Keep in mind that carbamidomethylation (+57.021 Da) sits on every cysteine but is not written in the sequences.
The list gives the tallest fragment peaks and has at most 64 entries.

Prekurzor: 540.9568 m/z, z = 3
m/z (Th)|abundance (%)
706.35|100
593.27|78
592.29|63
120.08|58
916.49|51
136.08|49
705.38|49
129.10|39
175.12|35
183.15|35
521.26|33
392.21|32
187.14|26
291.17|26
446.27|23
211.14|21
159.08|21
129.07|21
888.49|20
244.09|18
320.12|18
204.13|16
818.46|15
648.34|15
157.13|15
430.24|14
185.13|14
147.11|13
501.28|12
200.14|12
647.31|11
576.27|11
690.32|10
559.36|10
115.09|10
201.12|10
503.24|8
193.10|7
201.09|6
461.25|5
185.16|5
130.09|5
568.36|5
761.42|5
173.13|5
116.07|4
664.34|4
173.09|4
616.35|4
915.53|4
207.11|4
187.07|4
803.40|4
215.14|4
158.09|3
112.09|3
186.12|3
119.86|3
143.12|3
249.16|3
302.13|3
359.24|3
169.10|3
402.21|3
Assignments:
ion	m/z
y1 +K	147.11
y2 +G	204.13
y3 +S	291.17
y4 +T	392.21
y5 +E	521.26
y6 +A	592.29
y7 +L	705.38
y8 +L	818.46
b5	593.27
b6 +L	706.35
b7++ +P	402.21
b8 +L	916.49
y1-H2O	129.10
y1-NH3	130.09
y2-H2O	186.12
a2	207.11
a8	888.49
LA-CO internal	157.13
AE-CO internal	173.09
LP-CO internal	183.15
LA internal	185.13
AE internal	201.09
LP internal	211.14
AET internal	302.13
immonium R-NH3	112.09
immonium F	120.08
Candidates, best first: {"SFRSDLPLLAETSGK": "high"}
Molecular formula: C71H117N19O24
Monoisotopic mass: 1619.8519 Da
Precursor error: -2.0 ppm
Share of listed intensity explained: 63%
Backbone bonds with an ion: 10 of 14
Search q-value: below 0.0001
Measured neutral mass: 1619.849 Da

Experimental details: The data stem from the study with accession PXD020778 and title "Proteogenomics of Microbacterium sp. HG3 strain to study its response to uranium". The biological material was derived from Microbacterium sp. Sample details: strain: HG3. Proteolytic enzyme: trypsin. The instrument was Q Exactive HF.